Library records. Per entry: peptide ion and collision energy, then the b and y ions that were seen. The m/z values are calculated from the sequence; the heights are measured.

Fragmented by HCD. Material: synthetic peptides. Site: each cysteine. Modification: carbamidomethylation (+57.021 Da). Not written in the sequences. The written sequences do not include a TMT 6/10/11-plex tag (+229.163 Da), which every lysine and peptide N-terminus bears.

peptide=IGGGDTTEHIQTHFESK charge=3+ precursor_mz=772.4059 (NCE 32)
343.254	28	b1
376.276	36	y1
400.276	6	b2
438.742	23	y5²⁺
463.308	33	y2
489.266	9	y6²⁺
514.319	5	b4
549.275	100	b9²⁺
553.296	5	y7²⁺
592.350	39	y3
605.817	23	b10²⁺
609.838	22	y8²⁺
629.346	22	b5
669.846	44	b11²⁺
678.367	22	y9²⁺
720.370	20	b12²⁺
730.393	11	b6
739.419	73	y4
788.899	11	b13²⁺
831.441	13	b7
843.936	14	y12²⁺
876.478	54	y5
926.955	10	b15²⁺
960.484	79	b8
977.525	47	y6
986.982	18	y16²⁺
1097.542	27	b9
1105.584	29	y7
1210.627	15	b10
1218.668	8	y8

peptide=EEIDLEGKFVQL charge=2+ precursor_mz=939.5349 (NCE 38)
260.160	5	y2
359.213	55	b1
488.255	78	b2
601.339	23	b3
686.890	65	b8²⁺
716.366	100	b4
760.424	76	b9²⁺
809.958	53	b10²⁺
829.450	19	b5
863.555	6	y5
873.988	36	b11²⁺
920.577	26	y6
958.493	28	b6
1015.515	8	b7
1049.619	12	y7
1162.703	19	y8
1277.730	9	y9
1372.772	3	b8
1390.814	5	y10
1519.857	3	y11

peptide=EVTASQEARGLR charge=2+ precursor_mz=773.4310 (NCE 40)
175.119	40	y1
288.203	3	y2
345.224	23	y3
359.213	100	b1
458.281	39	b2
458.752	2	y8²⁺
494.270	2	y9²⁺
501.326	3	y4
544.794	4	y10²⁺
559.329	29	b3
572.363	19	y5
594.328	13	y11²⁺
601.322	14	b9²⁺
629.833	6	b10²⁺
630.366	28	b4
686.375	16	b11²⁺
701.405	3	y6
717.398	20	b5
829.464	2	y7
845.457	19	b6
916.496	7	y8
974.499	30	b7
987.533	8	y9
1045.536	12	b8
1088.581	9	y10
1187.649	11	y11
1201.637	4	b9
1258.659	3	b10

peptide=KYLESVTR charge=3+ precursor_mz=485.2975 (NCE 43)
175.119	100	y1
276.167	7	y2
294.218	15	b1²⁺
375.235	5	y3
375.749	21	b2²⁺
432.291	23	b3²⁺
462.267	25	y4
496.813	52	b4²⁺
540.329	39	b5²⁺
587.428	3	b1
589.863	3	b6²⁺
591.310	11	y5
640.387	8	b7²⁺
704.394	7	y6
750.491	2	b2
867.457	11	y7
992.618	2	b4
1079.650	2	b5

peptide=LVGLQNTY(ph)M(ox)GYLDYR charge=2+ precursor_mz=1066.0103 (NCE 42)
175.119	18	y1
338.182	100	y2
343.254	44	b1
442.323	20	b2
453.209	3	y3
499.344	23	b3
566.293	2	y4
612.428	13	b4
729.357	1	y5
740.487	10	b5
786.378	5	y6
854.530	6	b6
955.577	3	b7

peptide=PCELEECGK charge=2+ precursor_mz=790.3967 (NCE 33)
376.276	37	y1
433.297	58	y2
487.254	38	b2
593.328	89	y3
616.296	100	b3
722.370	83	y4
729.380	57	b4
851.413	65	y5
858.423	74	b5
964.497	65	y6
987.465	58	b6
1093.540	22	y7
1147.496	19	b7
1204.518	10	b8
1253.570	18	y8

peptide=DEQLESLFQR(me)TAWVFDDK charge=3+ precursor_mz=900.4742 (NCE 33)
345.197	31	b1
376.276	100	y1
474.240	23	b2
491.303	84	y2
602.298	13	b3
606.330	14	y3
715.382	14	b4
745.396	9	b10²⁺
753.398	42	y4
754.907	7	y10²⁺
831.438	5	b12²⁺
844.425	25	b5
852.466	22	y5
924.478	10	b13²⁺
928.499	36	y13²⁺
931.457	11	b6
974.012	11	b14²⁺
993.020	9	y14²⁺
1038.546	13	y6
1044.541	12	b7
1047.547	9	b15²⁺
1049.562	9	y15²⁺
1105.060	59	b16²⁺
1109.583	12	y7
1113.591	15	y16²⁺
1162.573	58	b17²⁺
1178.113	18	y17²⁺
1191.609	12	b8
1210.631	12	y8

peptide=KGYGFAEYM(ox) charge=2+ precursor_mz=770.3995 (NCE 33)
166.053	23	y1
329.117	20	y2
432.771	7	b4²⁺
506.305	22	b5²⁺
541.824	30	b6²⁺
587.428	6	b1
606.345	100	b7²⁺
644.450	2	b2
687.877	28	b8²⁺
807.513	2	b3
864.534	3	b4
1011.603	5	b5
1082.640	4	b6
1211.682	7	b7

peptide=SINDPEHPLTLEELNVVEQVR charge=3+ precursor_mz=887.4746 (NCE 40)
175.119	16	y1
274.187	2	y2
317.202	14	b1
402.246	8	y3
430.286	12	b2
511.759	9	b7²⁺
531.289	4	y4
544.329	14	b3
560.285	2	b8²⁺
616.827	2	b9²⁺
630.357	6	y5
659.356	100	b4
667.351	1	b10²⁺
729.425	5	y6
756.409	4	b5
771.430	1	y13²⁺
788.414	2	b12²⁺
843.468	9	y7
852.936	1	b13²⁺
885.452	45	b6
956.552	12	y8
1022.510	8	b7
1085.595	12	y9
1214.638	13	y10
1327.722	11	y11
1428.769	15	y12
1541.853	5	y13
1638.906	15	y14

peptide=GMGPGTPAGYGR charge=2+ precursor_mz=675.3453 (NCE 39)
175.119	78	y1
232.140	13	y2
287.192	75	b1
361.185	27	y7²⁺
395.204	10	y3
418.232	58	b2
452.225	16	y4
475.254	69	b3
523.262	8	y5
620.315	61	y6
629.328	40	b5
721.363	5	y7
730.376	100	b6
778.384	7	y8
875.437	39	y9
898.465	22	b8
932.458	48	y10
955.487	29	b9
1063.499	18	y11
1118.550	6	b10

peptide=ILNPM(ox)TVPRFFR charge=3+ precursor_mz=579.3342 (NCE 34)
175.119	39	y1
322.187	2	y2
343.254	21	b1
361.708	10	y5²⁺
411.243	30	y6²⁺
456.338	18	b2
461.767	13	y7²⁺
469.256	4	y3
570.381	100	b3
583.811	7	y9²⁺
634.373	2	b9²⁺
640.832	3	y10²⁺
697.374	8	y11²⁺
707.908	3	b10²⁺
722.410	14	y5
781.442	9	b11²⁺
814.469	2	b5
922.526	2	y7